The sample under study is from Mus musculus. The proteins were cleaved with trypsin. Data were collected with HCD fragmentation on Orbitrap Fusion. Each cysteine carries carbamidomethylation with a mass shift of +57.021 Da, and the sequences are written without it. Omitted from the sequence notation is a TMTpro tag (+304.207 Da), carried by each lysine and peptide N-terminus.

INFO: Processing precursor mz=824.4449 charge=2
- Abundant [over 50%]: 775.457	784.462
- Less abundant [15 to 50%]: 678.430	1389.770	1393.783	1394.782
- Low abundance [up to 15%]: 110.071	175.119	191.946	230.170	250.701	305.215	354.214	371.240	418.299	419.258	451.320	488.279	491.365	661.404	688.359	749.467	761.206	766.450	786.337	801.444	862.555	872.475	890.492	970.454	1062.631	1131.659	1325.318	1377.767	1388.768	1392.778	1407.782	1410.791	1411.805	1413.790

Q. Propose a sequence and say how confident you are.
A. NS(ph)AEIAPPLPVR
Confidence: secure, 99%

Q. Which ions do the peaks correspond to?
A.
y1: 175.12
whole tag: 305.22
y3-NH3: 354.21
y3: 371.24
b1: 419.26
b2-H3PO4: 488.28
y6-NH3: 661.40
y6: 678.43
b4-H3PO4: 688.36
y7: 749.47
prec-H3PO4^2: 775.46
b4: 786.34
b5-H3PO4: 801.44
y8: 862.56
b6-H3PO4: 872.48
b6: 970.45
y10: 1062.63
y11-H3PO4: 1131.66

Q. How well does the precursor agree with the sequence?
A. Against the calculated m/z of 824.4432, the error is +2.1 ppm.

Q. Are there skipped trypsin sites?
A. No site was missed.

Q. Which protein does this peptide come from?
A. Dedicator of cytokinesis protein 5 (Dock5, B2RY04), residues 1831 to 1842.